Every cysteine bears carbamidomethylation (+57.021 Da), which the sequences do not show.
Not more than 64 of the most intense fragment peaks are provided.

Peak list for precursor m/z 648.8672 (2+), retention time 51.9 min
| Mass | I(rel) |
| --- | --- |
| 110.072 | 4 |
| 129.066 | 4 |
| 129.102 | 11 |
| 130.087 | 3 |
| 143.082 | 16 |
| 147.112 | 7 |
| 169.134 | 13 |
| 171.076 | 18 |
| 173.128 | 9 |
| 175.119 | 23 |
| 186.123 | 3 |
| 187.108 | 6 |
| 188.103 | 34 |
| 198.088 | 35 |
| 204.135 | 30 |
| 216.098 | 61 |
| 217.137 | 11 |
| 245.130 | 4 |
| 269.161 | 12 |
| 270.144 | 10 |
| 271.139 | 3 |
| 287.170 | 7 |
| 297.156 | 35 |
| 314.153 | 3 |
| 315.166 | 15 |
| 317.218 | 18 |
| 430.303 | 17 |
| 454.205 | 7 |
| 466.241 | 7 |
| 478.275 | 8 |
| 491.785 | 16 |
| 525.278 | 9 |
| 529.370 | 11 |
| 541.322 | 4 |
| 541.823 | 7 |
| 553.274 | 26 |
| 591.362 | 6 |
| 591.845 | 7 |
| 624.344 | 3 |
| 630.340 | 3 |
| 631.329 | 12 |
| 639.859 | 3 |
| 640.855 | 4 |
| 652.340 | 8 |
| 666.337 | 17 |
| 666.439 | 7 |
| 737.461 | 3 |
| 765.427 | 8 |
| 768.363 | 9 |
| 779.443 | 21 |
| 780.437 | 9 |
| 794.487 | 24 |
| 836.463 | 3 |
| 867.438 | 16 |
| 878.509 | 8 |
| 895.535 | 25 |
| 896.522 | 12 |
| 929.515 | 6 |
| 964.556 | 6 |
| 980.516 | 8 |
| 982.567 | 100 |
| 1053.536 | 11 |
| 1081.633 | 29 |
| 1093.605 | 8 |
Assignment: NTVSTGAHVLLGK, 0.99
Formula: C56H97N17O18 | Calculated monoisotopic mass: 1295.7197 Da | Share of listed intensity explained: 64% | Cleavages seen: 11 of 12 | Source protein: Glucokinase regulatory protein (GCKR, Q14397) | Position in protein: 487-499 | Residues whose order the peaks leave open: A7-H8
Peak labels:
110.072 imm(H)
129.066 int(GA)
129.102 y1-H2O
130.087 y1-NH3
147.112 y1
186.123 y2-H2O
187.108 y2-NH3
188.103 a2
198.088 b2-H2O
204.135 y2
216.098 b2
287.170 a3
297.156 b3-H2O
315.166 b3
317.218 y3
430.303 y4
491.785 y10++
529.370 y5
541.322 y11++
591.845 y12++
639.859 parent-H2O++
737.461 y7
768.363 b8
794.487 y8
867.438 b9
878.509 y9-NH3
895.535 y9
964.556 y10-H2O
980.516 b10
982.567 y10
1081.633 y11
1093.605 b11

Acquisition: Material from Homo sapiens was analysed. Precursor fragmentation: HCD.